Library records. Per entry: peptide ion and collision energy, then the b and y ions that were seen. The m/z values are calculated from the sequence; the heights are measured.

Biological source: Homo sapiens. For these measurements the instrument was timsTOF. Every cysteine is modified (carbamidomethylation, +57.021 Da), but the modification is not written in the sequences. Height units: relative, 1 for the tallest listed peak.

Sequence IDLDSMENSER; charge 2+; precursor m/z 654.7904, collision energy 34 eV
```
x = 1195.490; i = 0.25; id = y_10
x = 1080.463; i = 0.29; id = y_9
x = 967.379; i = 1.00; id = y_8
x = 918.387; i = 0.94; id = b_8
x = 852.352; i = 0.48; id = y_7
x = 804.344; i = 0.40; id = b_7
x = 765.320; i = 0.56; id = y_6
x = 634.279; i = 0.42; id = y_5
x = 505.237; i = 0.82; id = y_4
x = 457.229; i = 0.38; id = b_4
x = 342.202; i = 0.37; id = b_3
x = 304.162; i = 0.73; id = y_2
x = 229.118; i = 0.31; id = b_2
```

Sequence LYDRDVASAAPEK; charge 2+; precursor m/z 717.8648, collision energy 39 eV
```
x = 1062.521; i = 0.52; id = b_10
x = 991.484; i = 0.05; id = b_9
x = 920.447; i = 0.31; id = b_8
x = 762.378; i = 0.67; id = b_6
x = 673.352; i = 0.35; id = y_7
x = 602.314; i = 0.30; id = y_6
x = 515.282; i = 0.39; id = y_5
x = 444.245; i = 0.19; id = y_4
x = 392.182; i = 0.45; id = b_3
x = 373.208; i = 1.00; id = y_3
x = 276.155; i = 0.55; id = y_2
```

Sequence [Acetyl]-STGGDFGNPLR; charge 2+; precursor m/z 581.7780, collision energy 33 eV
```
x = 1033.506; i = 0.37; id = y_10
x = 932.458; i = 0.72; id = y_9
x = 875.437; i = 0.52; id = y_8
x = 818.416; i = 1.00; id = y_7
x = 703.389; i = 0.72; id = y_6
x = 556.320; i = 0.98; id = y_5
x = 499.299; i = 0.86; id = y_4
x = 385.256; i = 0.64; id = y_3
x = 345.140; i = 0.17; id = b_4
x = 288.203; i = 0.69; id = y_2
x = 288.119; i = 0.46; id = b_3
x = 175.119; i = 0.55; id = y_1
```

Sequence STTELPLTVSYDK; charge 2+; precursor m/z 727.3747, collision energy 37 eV
```
x = 1035.572; i = 0.29; id = y_9
x = 922.488; i = 1.00; id = y_8
x = 825.435; i = 0.44; id = y_7
x = 712.351; i = 0.32; id = y_6
x = 532.261; i = 0.47; id = b_5
x = 512.235; i = 0.37; id = y_4
x = 419.177; i = 0.28; id = b_4
```

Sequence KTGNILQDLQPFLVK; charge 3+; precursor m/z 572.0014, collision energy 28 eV
```
x = 1087.615; i = 0.25; id = y_9
x = 959.556; i = 0.56; id = y_8
x = 870.468; i = 0.67; id = b_8
x = 844.529; i = 0.35; id = y_7
x = 731.445; i = 0.29; id = y_6
x = 714.417; i = 0.19; id = y_12^2+
x = 627.382; i = 0.49; id = b_6
x = 603.386; i = 0.53; id = y_5
x = 556.309; i = 0.55; id = b_10^2+
x = 514.298; i = 1.00; id = b_5
x = 506.334; i = 0.17; id = y_4
x = 401.214; i = 0.55; id = b_4
x = 378.224; i = 0.34; id = b_7^2+
```

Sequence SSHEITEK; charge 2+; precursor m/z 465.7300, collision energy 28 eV
```
x = 843.421; i = 0.38; id = y_7
x = 756.389; i = 0.35; id = y_6
x = 655.305; i = 0.16; id = b_6
x = 619.330; i = 0.57; id = y_5
x = 554.257; i = 1.00; id = b_5
x = 490.287; i = 0.43; id = y_4
x = 441.173; i = 0.57; id = b_4
x = 377.203; i = 0.75; id = y_3
x = 276.155; i = 0.58; id = y_2
```

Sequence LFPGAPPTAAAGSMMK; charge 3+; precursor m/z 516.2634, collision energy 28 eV
```
x = 867.406; i = 0.34; id = y_9
x = 852.461; i = 0.46; id = b_9
x = 717.349; i = 0.78; id = y_15^2+
x = 695.321; i = 0.61; id = y_7
x = 496.226; i = 0.47; id = y_4
x = 434.207; i = 0.81; id = y_9^2+
x = 415.234; i = 0.80; id = b_4
x = 261.160; i = 1.00; id = b_2
```

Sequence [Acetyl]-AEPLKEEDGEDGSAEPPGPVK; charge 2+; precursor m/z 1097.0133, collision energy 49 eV
```
x = 954.441; i = 1.00; id = b_8
x = 938.494; i = 0.80; id = y_10
x = 710.372; i = 0.82; id = b_6
x = 594.361; i = 0.45; id = y_6
x = 340.150; i = 0.83; id = b_3
```

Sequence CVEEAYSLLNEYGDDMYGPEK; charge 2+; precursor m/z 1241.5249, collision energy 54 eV
```
x = 1174.472; i = 0.51; id = y_10
x = 1065.492; i = 0.81; id = b_9
x = 1011.409; i = 0.59; id = y_9
x = 954.387; i = 0.51; id = y_8
x = 952.408; i = 0.46; id = b_8
x = 752.292; i = 0.61; id = b_6
x = 724.333; i = 0.46; id = y_6
x = 589.229; i = 0.75; id = b_5
x = 518.192; i = 0.48; id = b_4
x = 430.230; i = 1.00; id = y_4
x = 389.149; i = 0.67; id = b_3
x = 373.208; i = 0.82; id = y_3
```